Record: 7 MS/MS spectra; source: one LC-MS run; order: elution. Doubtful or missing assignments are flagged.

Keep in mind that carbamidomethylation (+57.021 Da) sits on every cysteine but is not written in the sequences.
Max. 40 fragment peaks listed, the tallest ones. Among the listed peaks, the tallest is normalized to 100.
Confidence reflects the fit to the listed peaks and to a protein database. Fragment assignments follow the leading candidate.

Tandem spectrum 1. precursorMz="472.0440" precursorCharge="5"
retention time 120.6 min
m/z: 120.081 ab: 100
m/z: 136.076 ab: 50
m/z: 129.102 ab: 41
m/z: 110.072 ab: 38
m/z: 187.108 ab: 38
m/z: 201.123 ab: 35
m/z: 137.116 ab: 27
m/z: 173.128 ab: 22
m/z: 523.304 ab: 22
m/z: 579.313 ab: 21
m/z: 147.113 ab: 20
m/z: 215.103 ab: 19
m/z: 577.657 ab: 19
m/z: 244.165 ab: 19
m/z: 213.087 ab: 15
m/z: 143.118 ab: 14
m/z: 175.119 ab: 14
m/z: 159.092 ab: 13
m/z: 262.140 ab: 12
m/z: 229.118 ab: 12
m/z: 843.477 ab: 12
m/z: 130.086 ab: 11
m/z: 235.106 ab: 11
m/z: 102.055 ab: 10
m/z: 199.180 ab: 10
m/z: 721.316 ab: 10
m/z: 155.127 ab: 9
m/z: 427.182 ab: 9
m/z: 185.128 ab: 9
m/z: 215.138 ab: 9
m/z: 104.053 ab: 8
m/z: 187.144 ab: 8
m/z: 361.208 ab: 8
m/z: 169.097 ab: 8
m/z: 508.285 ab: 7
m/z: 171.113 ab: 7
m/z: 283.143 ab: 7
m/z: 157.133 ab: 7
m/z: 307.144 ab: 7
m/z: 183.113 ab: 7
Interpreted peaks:
- 129.102: y1-H2O
- 110.072: H immonium
- 187.108: a2
- 147.113: y1
- 215.103: b2
- 244.165: y2
- 159.092: W immonium
- 130.086: y1-NH3
- 427.182: PDVD internal
- 104.053: M immonium
Match: VDISAPDVDVHGPDWHLKMPK (prob. 0.60)

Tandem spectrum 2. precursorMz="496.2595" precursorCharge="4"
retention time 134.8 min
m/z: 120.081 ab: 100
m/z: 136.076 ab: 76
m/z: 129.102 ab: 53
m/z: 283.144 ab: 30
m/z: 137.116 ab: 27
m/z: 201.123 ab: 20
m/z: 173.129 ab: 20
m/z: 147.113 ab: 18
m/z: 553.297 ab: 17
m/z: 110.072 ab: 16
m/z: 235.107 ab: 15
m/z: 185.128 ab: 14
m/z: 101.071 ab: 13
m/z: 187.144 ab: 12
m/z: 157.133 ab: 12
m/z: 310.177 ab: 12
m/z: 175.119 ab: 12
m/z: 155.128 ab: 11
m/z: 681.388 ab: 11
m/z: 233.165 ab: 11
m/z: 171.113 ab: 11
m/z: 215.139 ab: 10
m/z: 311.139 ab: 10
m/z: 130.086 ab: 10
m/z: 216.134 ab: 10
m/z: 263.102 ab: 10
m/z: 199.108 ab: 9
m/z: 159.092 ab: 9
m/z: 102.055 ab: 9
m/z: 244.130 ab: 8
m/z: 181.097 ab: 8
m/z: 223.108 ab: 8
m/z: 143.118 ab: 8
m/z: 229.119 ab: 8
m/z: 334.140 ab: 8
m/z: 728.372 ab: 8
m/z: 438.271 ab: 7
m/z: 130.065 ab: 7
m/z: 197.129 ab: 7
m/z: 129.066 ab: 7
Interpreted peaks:
- 120.081: F immonium
- 136.076: Y immonium
- 129.102: y1-H2O
- 283.144: a2
- 201.123: LN[+0.9840]-CO internal
- 147.113: y1
- 553.297: y4
- 235.107: N[+0.9840]F-CO internal
- 185.128: AL internal
- 101.071: Q immonium
- 157.133: AL-CO internal
- 310.177: y2
- 681.388: y5
- 171.113: PT-CO internal
- 311.139: b2
- 130.086: y1-NH3
- 216.134: KD-CO internal
- 263.102: N[+0.9840]F internal
- 199.108: PT internal
- 244.130: KD internal
- 181.097: PT-H2O internal
- 229.119: LN[+0.9840] internal
- 334.140: N[+0.9840]FA internal
- 438.271: y3
Match: YFPTQALN[+0.9840]FAFKDKYK (prob. 0.50); else YFPTQ[+0.9840]ALNFAFKDKYK (prob. 0.35)
The doubt is over which residue is modified.

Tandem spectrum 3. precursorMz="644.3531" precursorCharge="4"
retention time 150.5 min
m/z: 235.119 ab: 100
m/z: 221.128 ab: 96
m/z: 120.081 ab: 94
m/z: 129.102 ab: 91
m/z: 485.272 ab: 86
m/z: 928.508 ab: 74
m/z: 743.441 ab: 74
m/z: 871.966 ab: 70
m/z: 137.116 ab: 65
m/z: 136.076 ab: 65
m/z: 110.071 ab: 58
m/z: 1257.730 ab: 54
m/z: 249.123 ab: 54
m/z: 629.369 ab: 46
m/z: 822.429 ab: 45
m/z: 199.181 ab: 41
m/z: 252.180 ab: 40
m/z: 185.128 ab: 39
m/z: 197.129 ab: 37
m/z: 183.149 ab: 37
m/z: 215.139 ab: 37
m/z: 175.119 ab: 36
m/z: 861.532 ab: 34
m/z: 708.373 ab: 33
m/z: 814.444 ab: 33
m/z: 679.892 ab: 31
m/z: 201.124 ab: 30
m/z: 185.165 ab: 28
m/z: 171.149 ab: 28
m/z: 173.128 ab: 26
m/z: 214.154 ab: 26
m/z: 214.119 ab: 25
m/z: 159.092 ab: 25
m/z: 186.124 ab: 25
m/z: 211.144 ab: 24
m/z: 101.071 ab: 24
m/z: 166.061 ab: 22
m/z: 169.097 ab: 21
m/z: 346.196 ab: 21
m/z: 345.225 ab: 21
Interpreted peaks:
- 120.081: b3-H2O^2+
- 485.272: b5
- 928.508: y16^2+
- 743.441: y7
- 871.966: y15^2+
- 110.071: H immonium
- 822.429: y14^2+
- 175.119: y1
- 708.373: y12^2+
- 101.071: a2
- 345.225: y3
Match: AGKLDPHLVLDQLRCN[+0.9840]GVLEGIR (prob. 0.85); else AGKLDPHLVLDQ[+0.9840]LRCNGVLEGIR (prob. 0.05)
The doubt is over which residue is modified.

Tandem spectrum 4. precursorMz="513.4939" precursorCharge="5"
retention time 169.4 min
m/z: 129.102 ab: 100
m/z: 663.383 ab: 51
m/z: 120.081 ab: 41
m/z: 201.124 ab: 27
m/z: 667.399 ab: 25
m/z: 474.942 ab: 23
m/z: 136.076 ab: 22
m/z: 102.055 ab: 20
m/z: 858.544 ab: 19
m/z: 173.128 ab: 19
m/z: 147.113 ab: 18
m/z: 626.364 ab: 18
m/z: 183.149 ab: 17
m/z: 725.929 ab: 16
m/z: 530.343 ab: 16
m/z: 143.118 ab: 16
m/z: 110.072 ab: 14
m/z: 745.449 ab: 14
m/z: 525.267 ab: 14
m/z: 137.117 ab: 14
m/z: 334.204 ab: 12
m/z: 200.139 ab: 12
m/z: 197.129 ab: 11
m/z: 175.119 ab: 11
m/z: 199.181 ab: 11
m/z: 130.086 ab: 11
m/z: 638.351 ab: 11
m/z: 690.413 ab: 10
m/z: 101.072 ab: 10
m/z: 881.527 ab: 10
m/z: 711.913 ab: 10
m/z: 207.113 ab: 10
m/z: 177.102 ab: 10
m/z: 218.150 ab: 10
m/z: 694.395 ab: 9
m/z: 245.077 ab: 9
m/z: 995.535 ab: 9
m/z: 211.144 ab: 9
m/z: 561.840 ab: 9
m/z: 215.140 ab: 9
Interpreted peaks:
- 129.102: y1-H2O
- 667.399: y5
- 102.055: E immonium
- 147.113: y1
- 626.364: y10^2+
- 725.929: y12^2+
- 530.343: y4
- 110.072: H immonium
- 525.267: b5-NH3
- 334.204: y5^2+
- 200.139: y3-NH3^2+
- 130.086: y1-NH3
- 638.351: b6-NH3
- 690.413: y11^2+
- 101.072: a1
- 881.527: y7
- 561.840: y9^2+
Match: QDLKGLEETVAKELQTLHNLRK (prob. 0.90)

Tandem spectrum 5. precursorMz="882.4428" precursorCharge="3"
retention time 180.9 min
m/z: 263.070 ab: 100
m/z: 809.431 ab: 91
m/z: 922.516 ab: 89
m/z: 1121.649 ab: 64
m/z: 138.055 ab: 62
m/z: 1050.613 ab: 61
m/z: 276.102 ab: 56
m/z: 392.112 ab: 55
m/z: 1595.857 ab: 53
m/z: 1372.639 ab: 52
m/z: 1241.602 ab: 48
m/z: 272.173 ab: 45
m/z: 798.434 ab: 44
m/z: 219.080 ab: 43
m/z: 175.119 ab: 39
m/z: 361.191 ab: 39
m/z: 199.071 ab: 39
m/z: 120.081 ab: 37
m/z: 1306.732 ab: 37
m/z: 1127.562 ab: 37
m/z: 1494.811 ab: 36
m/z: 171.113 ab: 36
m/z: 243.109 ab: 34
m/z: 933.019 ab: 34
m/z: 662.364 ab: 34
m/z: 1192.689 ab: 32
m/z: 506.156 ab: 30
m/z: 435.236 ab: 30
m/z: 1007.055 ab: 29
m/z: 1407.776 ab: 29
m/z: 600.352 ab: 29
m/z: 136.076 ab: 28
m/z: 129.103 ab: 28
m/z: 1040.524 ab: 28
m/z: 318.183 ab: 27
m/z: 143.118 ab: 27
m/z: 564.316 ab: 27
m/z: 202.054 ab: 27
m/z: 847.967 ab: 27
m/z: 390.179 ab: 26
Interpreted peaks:
- 263.070: b2
- 809.431: y6
- 922.516: y7
- 1121.649: y9
- 1050.613: y8
- 392.112: b3
- 1595.857: y14
- 272.173: y2
- 798.434: y14^2+
- 175.119: y1
- 199.071: b2-CH4SO
- 120.081: F immonium
- 1306.732: y11
- 1494.811: y13
- 171.113: VA internal
- 243.109: NQ internal
- 933.019: y17^2+
- 662.364: y5
- 1192.689: y10
- 506.156: b4
- 435.236: y3
- 1407.776: y12
- 136.076: Y immonium
- 318.183: FVA internal
- 143.118: VA-CO internal
- 847.967: y15^2+
- 390.179: NQF internal
Match: M[+15.9949]DENQFVAVTSTNAAKIFNLYPR (prob. 0.99)

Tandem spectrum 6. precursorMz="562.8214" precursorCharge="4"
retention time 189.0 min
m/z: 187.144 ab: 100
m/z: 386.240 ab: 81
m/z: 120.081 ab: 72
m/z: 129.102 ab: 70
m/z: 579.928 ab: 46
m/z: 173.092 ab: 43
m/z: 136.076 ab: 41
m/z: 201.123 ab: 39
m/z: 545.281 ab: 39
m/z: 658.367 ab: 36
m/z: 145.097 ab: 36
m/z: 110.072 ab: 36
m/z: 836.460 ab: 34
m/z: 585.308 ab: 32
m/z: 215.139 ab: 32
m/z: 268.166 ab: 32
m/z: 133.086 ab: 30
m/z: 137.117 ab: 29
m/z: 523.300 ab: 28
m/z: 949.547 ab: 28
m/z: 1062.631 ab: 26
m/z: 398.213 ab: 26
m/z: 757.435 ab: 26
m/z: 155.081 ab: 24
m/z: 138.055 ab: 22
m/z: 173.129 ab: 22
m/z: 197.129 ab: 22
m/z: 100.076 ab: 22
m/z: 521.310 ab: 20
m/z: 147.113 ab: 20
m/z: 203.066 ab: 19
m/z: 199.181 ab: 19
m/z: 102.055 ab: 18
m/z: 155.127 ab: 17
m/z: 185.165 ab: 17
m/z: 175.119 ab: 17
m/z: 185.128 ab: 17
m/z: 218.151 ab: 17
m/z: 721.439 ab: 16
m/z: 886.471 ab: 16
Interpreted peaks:
- 386.240: y4
- 129.102: y1-H2O
- 173.092: b2
- 201.123: y2-NH3
- 145.097: y3^2+
- 110.072: H immonium
- 836.460: y8
- 585.308: b12-NH3^2+
- 268.166: b3-H2O
- 523.300: y5
- 949.547: y9
- 1062.631: y10
- 155.081: b2-H2O
- 147.113: y1
- 218.151: y2
- 721.439: y7
Match: ATISN[+0.9840]DGATILKLLDVVHPAAK (prob. 0.85)

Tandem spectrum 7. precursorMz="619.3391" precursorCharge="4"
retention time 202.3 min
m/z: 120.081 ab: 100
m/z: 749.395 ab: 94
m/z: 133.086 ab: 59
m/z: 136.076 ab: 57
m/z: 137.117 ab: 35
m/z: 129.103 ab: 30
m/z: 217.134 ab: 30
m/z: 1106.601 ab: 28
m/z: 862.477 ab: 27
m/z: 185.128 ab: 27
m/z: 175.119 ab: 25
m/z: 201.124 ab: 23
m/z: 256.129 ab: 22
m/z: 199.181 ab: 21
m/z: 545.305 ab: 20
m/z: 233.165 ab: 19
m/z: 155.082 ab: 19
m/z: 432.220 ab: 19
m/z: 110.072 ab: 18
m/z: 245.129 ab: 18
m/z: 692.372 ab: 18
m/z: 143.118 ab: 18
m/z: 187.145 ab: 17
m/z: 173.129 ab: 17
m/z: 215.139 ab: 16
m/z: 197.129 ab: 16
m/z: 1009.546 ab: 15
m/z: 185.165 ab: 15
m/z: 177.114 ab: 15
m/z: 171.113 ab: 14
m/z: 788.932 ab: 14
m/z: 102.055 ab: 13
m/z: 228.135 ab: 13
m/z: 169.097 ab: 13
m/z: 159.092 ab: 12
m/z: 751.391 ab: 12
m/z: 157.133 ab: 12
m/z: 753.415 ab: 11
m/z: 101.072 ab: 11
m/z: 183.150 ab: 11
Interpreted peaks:
- 120.081: F immonium
- 749.395: y6
- 1106.601: y9
- 862.477: y7
- 175.119: y1
- 256.129: b3-H2O
- 545.305: y4
- 155.082: b2-H2O
- 432.220: y3
- 692.372: y5
- 1009.546: y8
- 102.055: E immonium
- 228.135: GVA internal
- 101.072: Q immonium
Match: ATTPVIM[+15.9949]VGPGTGVAPFIGFIQER (prob. 0.90)

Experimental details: The sample was prepared from Homo sapiens. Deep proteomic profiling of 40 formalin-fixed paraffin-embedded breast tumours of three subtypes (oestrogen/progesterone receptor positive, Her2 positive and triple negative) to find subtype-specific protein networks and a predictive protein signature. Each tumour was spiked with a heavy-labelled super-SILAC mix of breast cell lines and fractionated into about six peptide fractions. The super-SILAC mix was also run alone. The peptides result from digestion with trypsin. Fragment ions were generated by HCD.